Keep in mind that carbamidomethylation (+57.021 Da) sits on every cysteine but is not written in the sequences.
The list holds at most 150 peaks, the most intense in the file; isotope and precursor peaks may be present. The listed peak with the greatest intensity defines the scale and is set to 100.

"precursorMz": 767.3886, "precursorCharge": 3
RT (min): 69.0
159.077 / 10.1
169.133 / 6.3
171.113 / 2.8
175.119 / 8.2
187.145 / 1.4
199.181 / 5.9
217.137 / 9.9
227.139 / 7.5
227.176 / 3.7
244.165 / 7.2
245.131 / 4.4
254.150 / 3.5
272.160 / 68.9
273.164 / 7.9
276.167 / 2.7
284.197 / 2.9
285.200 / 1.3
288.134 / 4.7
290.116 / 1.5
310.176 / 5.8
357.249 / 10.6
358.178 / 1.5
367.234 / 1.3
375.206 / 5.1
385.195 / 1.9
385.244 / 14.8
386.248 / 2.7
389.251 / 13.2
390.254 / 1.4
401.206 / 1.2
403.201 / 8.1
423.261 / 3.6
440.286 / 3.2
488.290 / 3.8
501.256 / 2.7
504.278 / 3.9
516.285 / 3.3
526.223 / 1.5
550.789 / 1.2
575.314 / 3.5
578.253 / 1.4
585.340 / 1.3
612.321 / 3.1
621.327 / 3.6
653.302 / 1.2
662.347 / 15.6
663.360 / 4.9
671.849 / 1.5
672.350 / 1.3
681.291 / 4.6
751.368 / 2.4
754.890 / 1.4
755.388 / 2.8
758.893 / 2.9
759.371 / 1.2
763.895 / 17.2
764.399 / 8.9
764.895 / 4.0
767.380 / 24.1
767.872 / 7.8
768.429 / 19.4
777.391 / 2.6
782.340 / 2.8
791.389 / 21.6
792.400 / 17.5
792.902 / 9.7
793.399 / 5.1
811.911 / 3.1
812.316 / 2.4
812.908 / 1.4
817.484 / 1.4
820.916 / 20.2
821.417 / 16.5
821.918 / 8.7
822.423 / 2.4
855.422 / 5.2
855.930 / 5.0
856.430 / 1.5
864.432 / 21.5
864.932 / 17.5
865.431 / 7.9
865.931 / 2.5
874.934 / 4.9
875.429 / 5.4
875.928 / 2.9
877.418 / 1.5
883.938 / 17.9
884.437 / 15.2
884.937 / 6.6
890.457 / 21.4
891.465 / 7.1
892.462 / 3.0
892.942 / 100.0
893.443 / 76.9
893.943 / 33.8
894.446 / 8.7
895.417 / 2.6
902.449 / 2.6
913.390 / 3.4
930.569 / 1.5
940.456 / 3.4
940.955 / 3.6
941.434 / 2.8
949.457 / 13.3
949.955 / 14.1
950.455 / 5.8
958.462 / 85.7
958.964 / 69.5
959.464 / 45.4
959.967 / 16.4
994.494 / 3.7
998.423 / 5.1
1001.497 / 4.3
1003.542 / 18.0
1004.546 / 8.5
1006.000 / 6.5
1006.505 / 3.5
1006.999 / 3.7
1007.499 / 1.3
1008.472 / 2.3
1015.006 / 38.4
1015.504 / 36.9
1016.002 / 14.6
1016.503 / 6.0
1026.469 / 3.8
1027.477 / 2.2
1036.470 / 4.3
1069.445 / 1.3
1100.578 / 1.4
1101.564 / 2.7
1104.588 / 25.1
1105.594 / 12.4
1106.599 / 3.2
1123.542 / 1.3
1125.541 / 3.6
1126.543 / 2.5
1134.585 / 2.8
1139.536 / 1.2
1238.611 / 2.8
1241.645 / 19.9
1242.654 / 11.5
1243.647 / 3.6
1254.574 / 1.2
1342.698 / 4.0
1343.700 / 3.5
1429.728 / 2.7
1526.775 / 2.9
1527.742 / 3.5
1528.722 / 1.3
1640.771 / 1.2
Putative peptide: TGIIMGSGGPSTHTLVESADITR
Confidence: very strong, 99%
Chemical formula: C96H162N28O35S
Error: -1.7 ppm
Intensity explained: 76%
Backbone bonds with an ion: 20 of 22
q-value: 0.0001
Neutral mass: 2299.144 Da
Residues whose order the peaks leave open: T1-G2
Assigned peaks: 159.08 is b2 | 171.11 is internal GI | 175.12 is y1 | 199.18 is internal II-CO | 217.14 is internal IM-CO | 227.18 is internal II | 244.17 is a3 | 245.13 is internal IM | 254.15 is b3-H2O | 272.16 is b3 | 273.16 is b3 iso1 | 276.17 is y2 | 284.20 is internal GII | 285.20 is internal GII iso1 | 357.25 is a4 | 367.23 is b4-H2O | 385.24 is b4 | 386.25 is b4 iso1 | 389.25 is y3 | 390.25 is y3 iso1 | 401.21 is internal ADIT | 488.29 is a5 | 504.28 is y4 | 516.29 is b5 | 575.31 is y5 | 612.32 is y11-H2O²⁺ | 621.33 is y11²⁺ | 662.35 is y6 | 671.85 is y12²⁺ | 672.35 is y12²⁺ iso1 | 754.89 is y14-H2O²⁺ | 755.39 is b16²⁺ | 763.90 is y14²⁺ | 764.40 is y14²⁺ iso1 | 764.90 is y14²⁺ iso2 | 791.39 is y7 | 811.91 is y16-H2O²⁺ | 820.92 is y16²⁺ | 821.42 is y16²⁺ iso1 | 821.92 is y16²⁺ iso2 | 822.42 is y16²⁺ iso3 | 855.42 is y17-H2O²⁺ | 855.93 is y17-H2O²⁺ iso1 | 856.43 is y17-H2O²⁺ iso2 | 864.43 is y17²⁺ | 864.93 is y17²⁺ iso1 | 865.43 is y17²⁺ iso2 | 865.93 is y17²⁺ iso3 | 883.94 is y18-H2O²⁺ | 884.44 is y18-H2O²⁺ iso1 | 884.94 is y18-H2O²⁺ iso2 | 890.46 is y8 | 891.47 is y8 iso1 | 892.46 is y8 iso2 | 892.94 is y18²⁺ | 893.44 is y18²⁺ iso1 | 893.94 is y18²⁺ iso2 | 894.45 is y18²⁺ iso3 | 940.46 is b11-H2O | 949.46 is y19-H2O²⁺ | 949.96 is y19-H2O²⁺ iso1 | 950.46 is y19-H2O²⁺ iso2 | 958.46 is b11 | 959.46 is b11 iso1 | 1003.54 is y9 | 1004.55 is y9 iso1 | 1006.00 is y20-H2O²⁺ | 1006.51 is y20-H2O²⁺ iso1 | 1007.00 is y20-H2O²⁺ iso2 | 1007.50 is y20-H2O²⁺ iso3 | 1015.01 is y20²⁺ | 1015.50 is y20²⁺ iso1 | 1016.00 is y20²⁺ iso2 | 1016.50 is y20²⁺ iso3 | 1104.59 is y10 | 1105.59 is y10 iso1 | 1106.60 is y10 iso2 | 1241.65 is y11 | 1242.65 is y11 iso1 | 1243.65 is y11 iso2 | 1342.70 is y12 | 1343.70 is y12 iso1 | 1429.73 is y13 | 1526.78 is y14

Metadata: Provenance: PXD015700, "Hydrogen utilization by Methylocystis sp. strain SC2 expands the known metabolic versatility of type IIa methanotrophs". The sample material stems from Methylocystis hydrogenophila. Sample details: strain: SC2; material: cells. The enzyme used for digestion was trypsin. Recorded on Q Exactive.